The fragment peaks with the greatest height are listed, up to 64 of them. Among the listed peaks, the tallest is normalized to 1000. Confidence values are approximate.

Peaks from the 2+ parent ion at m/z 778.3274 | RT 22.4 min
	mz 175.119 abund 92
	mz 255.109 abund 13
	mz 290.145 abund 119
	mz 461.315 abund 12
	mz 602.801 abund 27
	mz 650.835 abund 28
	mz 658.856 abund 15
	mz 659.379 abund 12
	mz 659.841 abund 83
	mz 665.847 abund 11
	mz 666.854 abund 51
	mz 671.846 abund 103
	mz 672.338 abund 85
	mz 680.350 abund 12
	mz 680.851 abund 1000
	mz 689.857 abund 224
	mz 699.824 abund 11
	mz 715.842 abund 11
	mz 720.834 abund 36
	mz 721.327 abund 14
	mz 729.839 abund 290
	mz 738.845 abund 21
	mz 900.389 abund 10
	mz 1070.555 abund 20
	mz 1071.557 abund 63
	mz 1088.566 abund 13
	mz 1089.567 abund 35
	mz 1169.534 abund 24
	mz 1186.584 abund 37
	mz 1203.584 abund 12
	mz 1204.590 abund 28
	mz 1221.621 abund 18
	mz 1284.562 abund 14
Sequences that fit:
1) [+304.2071]-RES[+79.9663]VAS[+79.9663]GDDR (90%)
Theoretical neutral mass: 1554.6401 Da; Mass error: +0.1 ppm; Matched intensity: 9%; Precursor neutral mass: 1554.640 Da; Order taken from the database: E2-D8
Peak identities: 175.119: y1+ | 290.145: y2+ | 461.315: b1+ | 659.379: b3-H3PO4+

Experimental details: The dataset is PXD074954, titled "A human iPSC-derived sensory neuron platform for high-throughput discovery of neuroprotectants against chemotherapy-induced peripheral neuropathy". Origin (species): Homo sapiens. Protein digestion was performed with trypsin. Tandem mass spectra were obtained on Orbitrap Ascend by means of HCD fragmentation.